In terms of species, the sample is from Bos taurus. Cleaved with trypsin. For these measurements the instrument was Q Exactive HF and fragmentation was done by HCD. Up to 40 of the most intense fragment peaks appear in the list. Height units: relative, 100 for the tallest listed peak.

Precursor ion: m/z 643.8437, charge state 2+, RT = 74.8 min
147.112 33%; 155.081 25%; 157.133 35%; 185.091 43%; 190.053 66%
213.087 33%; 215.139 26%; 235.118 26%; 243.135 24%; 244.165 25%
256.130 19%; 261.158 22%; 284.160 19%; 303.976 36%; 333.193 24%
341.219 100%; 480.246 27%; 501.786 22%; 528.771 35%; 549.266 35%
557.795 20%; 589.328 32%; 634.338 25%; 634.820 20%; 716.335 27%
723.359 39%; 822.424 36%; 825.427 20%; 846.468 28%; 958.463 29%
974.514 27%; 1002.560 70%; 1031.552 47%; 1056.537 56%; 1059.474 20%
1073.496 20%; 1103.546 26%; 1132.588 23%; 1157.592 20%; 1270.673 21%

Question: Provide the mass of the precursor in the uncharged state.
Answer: Evaluating 2 × (m/z − 1.00728) gives 1285.673 Da.

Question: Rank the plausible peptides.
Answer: GPTGGAALLSEWK
Estimated confidence: 0.99

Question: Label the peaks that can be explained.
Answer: y10 (1031.552), y4 (549.266), y1 (147.112), y7 (846.468), y9 (974.514), b2 (155.081), y2 (333.193), y11 (1132.588), y11-H2O²⁺ (557.795), b3 (256.130)

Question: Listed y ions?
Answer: y1, y2, y4, y7, y9, y10 and y11.

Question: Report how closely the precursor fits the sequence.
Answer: Since the calculated m/z is 643.8406, the error works out to +4.8 ppm.

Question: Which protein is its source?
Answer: Sphingomyelin phosphodiesterase 3 (SMPD3, A0A3Q1MZY8), residues 112 to 124.